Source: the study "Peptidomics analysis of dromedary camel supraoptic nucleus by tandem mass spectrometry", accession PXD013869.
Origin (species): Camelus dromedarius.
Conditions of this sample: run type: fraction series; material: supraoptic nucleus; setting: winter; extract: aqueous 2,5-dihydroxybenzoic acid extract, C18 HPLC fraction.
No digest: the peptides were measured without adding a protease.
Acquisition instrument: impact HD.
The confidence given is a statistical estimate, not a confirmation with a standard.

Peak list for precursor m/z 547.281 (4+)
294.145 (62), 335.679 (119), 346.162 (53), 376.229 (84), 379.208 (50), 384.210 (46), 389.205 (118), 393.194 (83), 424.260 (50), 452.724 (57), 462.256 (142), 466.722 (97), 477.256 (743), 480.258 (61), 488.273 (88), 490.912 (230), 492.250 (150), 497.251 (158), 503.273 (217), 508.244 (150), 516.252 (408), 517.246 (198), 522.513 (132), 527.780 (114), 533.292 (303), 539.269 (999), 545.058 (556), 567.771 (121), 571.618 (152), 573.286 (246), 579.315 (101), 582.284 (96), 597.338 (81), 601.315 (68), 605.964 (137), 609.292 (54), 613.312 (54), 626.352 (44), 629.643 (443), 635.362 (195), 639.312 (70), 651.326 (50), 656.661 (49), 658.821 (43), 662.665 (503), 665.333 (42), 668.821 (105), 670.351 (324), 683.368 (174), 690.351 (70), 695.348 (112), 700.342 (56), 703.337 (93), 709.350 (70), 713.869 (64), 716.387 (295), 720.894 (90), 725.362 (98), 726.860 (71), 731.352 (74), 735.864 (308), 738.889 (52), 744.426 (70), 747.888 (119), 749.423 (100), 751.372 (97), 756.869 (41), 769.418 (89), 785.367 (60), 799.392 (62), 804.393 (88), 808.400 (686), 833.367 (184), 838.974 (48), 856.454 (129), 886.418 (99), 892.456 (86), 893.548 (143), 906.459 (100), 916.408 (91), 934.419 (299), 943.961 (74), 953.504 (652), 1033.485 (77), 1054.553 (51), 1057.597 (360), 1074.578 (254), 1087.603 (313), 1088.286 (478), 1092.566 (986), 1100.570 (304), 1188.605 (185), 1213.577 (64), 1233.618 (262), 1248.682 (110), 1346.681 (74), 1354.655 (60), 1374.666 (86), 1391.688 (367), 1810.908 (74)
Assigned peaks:
- y6^2, 335.68
- int AHH, 346.16
- int VAAH, 379.21
- b5-H2O, 424.26
- y4, 462.26
- y9^2, 477.26
- y14^3, 490.91
- y19^4, 497.25
- y20^4, 522.51
- y10^2, 527.78
- y5, 533.29
- y16^3, 582.28
- y11^2, 601.32
- y17^3, 605.96
- y18^3, 629.64
- y12^2, 658.82
- y19^3, 662.67
- y6, 670.35
- b14-H2O^2, 700.34
- b14^2, 709.35
- b7, 716.39
- y14-H2O^2, 726.86
- y14^2, 735.86
- y7, 769.42
- y15^2, 804.39
- y8, 856.45
- y18^2, 943.96
- y9, 953.50
- y10, 1054.55
Leading candidate: VTVAAHHPGDFTPSVHASLDK (99%)
Mods: none | Formula: C97H148N28O30 | Explained intensity: 32% | Bonds covered: 16 of 20 | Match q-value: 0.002 | Precursor neutral mass: 2185.095 Da